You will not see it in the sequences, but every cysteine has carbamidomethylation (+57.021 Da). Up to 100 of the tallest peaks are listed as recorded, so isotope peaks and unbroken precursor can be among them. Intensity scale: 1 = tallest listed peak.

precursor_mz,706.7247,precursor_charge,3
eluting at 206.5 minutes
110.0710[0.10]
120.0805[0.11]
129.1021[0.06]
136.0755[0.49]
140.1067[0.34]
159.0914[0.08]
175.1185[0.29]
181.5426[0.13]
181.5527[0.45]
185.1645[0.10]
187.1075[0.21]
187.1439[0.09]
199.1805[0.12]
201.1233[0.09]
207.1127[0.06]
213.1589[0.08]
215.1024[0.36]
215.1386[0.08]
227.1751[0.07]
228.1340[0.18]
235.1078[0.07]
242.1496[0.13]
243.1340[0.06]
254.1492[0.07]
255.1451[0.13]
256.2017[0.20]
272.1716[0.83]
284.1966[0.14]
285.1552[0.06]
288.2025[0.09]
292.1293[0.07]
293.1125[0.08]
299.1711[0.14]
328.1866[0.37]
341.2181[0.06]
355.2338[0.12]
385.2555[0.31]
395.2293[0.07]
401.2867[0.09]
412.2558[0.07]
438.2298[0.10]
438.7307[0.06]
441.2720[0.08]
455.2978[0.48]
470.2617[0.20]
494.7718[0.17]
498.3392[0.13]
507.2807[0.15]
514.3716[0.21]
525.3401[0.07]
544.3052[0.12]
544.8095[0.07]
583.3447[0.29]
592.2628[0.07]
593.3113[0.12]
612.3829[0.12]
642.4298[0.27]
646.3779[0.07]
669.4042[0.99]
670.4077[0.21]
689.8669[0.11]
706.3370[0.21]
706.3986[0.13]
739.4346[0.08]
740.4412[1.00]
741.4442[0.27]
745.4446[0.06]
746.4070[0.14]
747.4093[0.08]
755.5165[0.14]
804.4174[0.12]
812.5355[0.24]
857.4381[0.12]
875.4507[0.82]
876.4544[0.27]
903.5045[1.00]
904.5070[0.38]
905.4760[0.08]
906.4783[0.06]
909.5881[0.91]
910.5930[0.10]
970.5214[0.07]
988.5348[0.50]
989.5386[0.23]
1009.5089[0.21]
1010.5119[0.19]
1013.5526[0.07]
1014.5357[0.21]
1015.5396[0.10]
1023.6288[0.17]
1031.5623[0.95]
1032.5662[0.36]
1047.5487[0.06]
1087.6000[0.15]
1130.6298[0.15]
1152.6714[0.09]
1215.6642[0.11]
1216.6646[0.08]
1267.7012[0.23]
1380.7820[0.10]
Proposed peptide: K[Propionyl]VADLYELVQYAGNIIPR
Certainty: very weak
Other contenders: [Propionyl]-KVADLYELVQYAGNIIPR (very weak)
Positional isomers that this scan does not fully resolve.
Precursor neutral mass: 2117.152 Da
Peak labels (first sequence): 136.0755 is Y immonium; 175.1185 is y1; 185.1645 is internal LV-CO; 199.1805 is internal II-CO; 207.1127 is internal YA-CO; 213.1589 is internal LV; 215.1386 is internal EL-CO; 227.1751 is internal II; 228.1340 is internal VQ; 235.1078 is internal YA; 243.1340 is internal EL; 255.1451 is y2-NH3; 256.2017 is a2; 272.1716 is y2; 284.1966 is b2; 285.1552 is internal GNI; 292.1293 is internal QY; 293.1125 is internal YE; 341.2181 is internal LVQ; 355.2338 is b3; 385.2555 is y3; 438.2298 is b7 2+; 438.7307 is b7 2+ isotope; 470.2617 is b4; 494.7718 is b8 2+; 498.3392 is y4; 544.3052 is b9 2+; 544.8095 is b9 2+ isotope; 583.3447 is b5; 612.3829 is y5; 669.4042 is y6; 670.4077 is y6 isotope; 689.8669 is b11 2+; 740.4412 is y7; 741.4442 is y7 isotope; 746.4070 is b6; 747.4093 is b6 isotope; 857.4381 is b7-H2O; 875.4507 is b7; 876.4544 is b7 isotope; 903.5045 is y8; 904.5070 is y8 isotope; 970.5214 is b8-H2O; 988.5348 is b8; 989.5386 is b8 isotope; 1014.5357 is y9-NH3; 1015.5396 is y9-NH3 isotope; 1031.5623 is y9; 1032.5662 is y9 isotope; 1087.6000 is b9; 1130.6298 is y10; 1215.6642 is b10; 1216.6646 is b10 isotope

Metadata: Organisms in this study: Escherichia coli and Homo sapiens. Sample details: strain: A549; material: cells; treatment: 4% formaldehyde fixation; dose: 1 mM labeling reagent; time: 30 min labeling; medium: Ham's F-12K with 10% FBS. The digestion used trypsin. Mass spectrometer Orbitrap Eclipse, fragmentation HCD.